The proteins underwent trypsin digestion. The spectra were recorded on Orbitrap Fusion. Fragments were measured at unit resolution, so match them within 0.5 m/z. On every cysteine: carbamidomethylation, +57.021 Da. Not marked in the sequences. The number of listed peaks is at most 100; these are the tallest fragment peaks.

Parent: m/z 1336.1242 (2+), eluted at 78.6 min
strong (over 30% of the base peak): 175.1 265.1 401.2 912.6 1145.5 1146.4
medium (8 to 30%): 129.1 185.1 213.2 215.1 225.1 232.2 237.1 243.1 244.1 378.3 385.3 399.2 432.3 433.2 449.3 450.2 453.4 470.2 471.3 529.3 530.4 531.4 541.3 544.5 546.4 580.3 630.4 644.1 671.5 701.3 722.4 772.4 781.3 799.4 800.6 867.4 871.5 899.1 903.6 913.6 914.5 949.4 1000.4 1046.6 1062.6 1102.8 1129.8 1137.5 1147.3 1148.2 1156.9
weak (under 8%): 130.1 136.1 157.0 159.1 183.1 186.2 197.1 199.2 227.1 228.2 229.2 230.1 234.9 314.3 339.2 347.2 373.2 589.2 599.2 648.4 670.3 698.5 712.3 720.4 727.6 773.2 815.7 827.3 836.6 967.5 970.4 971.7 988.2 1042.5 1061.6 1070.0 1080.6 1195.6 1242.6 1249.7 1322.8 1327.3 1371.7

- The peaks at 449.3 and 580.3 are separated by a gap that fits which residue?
  The observed gap, 131.0, agrees with the residue mass of methionine (M), 131.0.

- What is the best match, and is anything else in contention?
  TYLAMCSVEGGMEIEEVAATKPER
How sure: almost certain

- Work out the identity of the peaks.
  136.1 [imm(Y)] | 157.0 [y1-H2O] | 175.1 [y1] | 237.1 [a2] | 265.1 [b2] | 378.3 [b3] | 401.2 [y3] | 449.3 [b4] | 529.3 [y4] | 580.3 [b5] | 630.4 [y5] | 701.3 [y6] | 712.3 [a6] | 722.4 [b6-H2O] | 772.4 [y7] | 773.2 [y7 isotope] | 799.4 [a7] | 827.3 [b7] | 871.5 [y8] | 1046.6 [y19²⁺] | 1242.6 [y11] | 1371.7 [y12]

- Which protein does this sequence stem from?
  Succinate--CoA ligase [ADP-forming] subunit beta (sucC, A0R3M4), residues 112 to 135.

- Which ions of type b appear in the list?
  b2, b3, b4, b5 and b7.